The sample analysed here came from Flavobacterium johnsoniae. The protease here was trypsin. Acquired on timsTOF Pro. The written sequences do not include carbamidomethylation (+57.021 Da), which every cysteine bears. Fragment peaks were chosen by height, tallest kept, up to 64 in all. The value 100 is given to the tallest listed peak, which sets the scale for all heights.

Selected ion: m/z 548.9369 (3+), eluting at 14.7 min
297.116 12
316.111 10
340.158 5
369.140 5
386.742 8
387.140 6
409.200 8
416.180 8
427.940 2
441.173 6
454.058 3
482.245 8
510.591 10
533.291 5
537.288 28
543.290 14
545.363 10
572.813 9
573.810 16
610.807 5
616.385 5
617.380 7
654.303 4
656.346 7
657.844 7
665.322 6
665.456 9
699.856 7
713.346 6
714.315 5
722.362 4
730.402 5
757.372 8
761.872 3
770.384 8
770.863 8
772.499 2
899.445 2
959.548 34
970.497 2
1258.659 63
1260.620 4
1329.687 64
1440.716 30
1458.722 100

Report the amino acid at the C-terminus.
Arginine (R).

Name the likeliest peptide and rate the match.
#1 DAEANADADRIAKER: 99%

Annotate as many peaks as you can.
616.385 (y5+) | 386.742 (y6++) | 537.288 (y9++) | 572.813 (y10++) | 1258.659 (y11+) | 1329.687 (y12+) | 1458.722 (y13+) | 510.591 (y14+++) | 316.111 (b3+) | 656.346 (y12-H2O++) | 1440.716 (y13-H2O+) | 369.140 (b4-H2O+)